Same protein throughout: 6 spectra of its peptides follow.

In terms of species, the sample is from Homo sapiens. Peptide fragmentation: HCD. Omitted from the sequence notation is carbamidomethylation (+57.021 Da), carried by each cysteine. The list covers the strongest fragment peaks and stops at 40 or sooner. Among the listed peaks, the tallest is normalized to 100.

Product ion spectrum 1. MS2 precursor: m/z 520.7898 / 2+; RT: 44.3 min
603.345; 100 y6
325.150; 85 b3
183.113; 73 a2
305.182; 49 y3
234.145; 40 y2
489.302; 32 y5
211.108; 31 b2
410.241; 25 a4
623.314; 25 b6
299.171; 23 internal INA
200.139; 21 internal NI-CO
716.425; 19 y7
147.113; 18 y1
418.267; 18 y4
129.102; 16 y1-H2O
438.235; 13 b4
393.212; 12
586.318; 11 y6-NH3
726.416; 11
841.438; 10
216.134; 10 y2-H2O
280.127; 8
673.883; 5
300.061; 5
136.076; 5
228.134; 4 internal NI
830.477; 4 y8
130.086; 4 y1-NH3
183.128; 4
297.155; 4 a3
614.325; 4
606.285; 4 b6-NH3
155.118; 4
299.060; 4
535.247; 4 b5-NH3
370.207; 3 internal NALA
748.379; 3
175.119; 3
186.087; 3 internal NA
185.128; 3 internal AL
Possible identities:
1. (-17.03)-QVNINALASK (99%)

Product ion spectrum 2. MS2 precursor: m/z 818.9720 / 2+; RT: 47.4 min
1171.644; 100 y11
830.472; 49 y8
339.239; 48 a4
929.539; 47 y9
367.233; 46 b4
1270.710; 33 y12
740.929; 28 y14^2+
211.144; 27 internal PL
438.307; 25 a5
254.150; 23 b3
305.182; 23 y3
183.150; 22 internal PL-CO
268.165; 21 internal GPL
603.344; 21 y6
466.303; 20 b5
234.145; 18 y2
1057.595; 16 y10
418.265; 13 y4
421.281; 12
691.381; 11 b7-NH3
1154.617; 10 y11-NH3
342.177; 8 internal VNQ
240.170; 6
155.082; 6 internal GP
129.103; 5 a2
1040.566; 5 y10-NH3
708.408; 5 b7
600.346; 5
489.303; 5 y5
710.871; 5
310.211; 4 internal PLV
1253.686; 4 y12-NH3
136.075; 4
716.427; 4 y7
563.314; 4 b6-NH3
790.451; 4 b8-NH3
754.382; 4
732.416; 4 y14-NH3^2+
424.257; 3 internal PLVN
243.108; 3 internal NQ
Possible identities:
1. VGPLVNQVNINALASK (99%)

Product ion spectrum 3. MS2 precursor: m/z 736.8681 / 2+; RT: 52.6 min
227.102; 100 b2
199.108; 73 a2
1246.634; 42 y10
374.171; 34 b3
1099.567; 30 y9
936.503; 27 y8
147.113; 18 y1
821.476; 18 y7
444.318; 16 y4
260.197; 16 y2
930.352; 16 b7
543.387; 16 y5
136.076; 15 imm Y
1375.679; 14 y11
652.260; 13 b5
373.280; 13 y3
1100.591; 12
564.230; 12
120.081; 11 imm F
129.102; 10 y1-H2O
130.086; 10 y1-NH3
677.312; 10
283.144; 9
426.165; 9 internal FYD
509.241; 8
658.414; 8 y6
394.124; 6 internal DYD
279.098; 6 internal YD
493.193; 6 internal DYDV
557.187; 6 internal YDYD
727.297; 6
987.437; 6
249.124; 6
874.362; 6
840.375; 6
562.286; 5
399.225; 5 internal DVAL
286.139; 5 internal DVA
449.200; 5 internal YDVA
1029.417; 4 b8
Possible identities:
1. PEFYDYDVALIK (99%)

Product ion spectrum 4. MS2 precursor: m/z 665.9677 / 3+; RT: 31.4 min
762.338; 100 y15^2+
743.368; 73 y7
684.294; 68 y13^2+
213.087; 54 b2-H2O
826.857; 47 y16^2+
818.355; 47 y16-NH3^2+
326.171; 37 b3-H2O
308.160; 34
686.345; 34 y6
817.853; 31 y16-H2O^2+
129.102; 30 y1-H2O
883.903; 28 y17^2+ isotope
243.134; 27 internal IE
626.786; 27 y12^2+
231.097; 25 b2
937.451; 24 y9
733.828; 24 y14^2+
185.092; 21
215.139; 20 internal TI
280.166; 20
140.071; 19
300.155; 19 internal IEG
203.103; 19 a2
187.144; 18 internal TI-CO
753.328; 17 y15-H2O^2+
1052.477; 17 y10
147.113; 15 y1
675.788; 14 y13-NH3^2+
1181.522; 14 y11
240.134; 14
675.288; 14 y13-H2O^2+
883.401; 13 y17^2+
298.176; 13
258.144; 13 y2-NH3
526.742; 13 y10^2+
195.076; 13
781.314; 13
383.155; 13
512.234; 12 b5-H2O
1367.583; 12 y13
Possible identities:
1. ETIEGVDAEDGHGPGEQQK (99%)

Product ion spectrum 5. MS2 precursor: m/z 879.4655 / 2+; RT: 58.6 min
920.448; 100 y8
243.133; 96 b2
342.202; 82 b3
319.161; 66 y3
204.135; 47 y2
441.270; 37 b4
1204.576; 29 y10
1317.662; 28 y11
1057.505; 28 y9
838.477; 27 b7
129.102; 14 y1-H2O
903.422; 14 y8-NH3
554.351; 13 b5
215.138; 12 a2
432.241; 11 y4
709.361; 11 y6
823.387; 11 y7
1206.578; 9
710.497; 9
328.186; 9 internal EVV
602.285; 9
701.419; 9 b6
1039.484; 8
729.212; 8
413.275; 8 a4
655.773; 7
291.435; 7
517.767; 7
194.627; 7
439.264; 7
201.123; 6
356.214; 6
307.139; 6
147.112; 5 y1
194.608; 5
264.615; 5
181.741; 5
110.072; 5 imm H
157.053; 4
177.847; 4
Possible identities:
1. IEVVLFHPNYNIN(+0.98)GK (99%)

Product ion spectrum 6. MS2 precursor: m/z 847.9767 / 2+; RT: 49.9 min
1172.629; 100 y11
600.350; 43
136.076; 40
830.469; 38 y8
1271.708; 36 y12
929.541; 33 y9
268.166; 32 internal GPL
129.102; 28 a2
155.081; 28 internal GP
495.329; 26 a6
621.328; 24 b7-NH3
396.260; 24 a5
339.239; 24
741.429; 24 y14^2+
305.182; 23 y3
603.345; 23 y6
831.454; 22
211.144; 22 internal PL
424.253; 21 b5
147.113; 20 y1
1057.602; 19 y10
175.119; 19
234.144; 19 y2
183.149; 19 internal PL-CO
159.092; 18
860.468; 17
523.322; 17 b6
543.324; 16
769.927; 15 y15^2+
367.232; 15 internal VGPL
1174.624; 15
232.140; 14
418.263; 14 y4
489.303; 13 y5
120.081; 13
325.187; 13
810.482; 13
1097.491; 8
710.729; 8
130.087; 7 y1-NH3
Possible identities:
1. GVGPLVN(+0.98)QVNINALASK (95%)

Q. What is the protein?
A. Complement factor B (CFB, P00751).

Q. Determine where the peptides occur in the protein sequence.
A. ETIEGVDAEDGHGPGEQQK (240-258), GVGPLVNQVNINALASK (429-445), VGPLVNQVNINALASK (430-445), QVNINALASK (436-445), IEVVLFHPNYNINGK (550-564), PEFYDYDVALIK (570-581).

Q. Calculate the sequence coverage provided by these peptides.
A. 8% of the protein: 63 of 764 residues.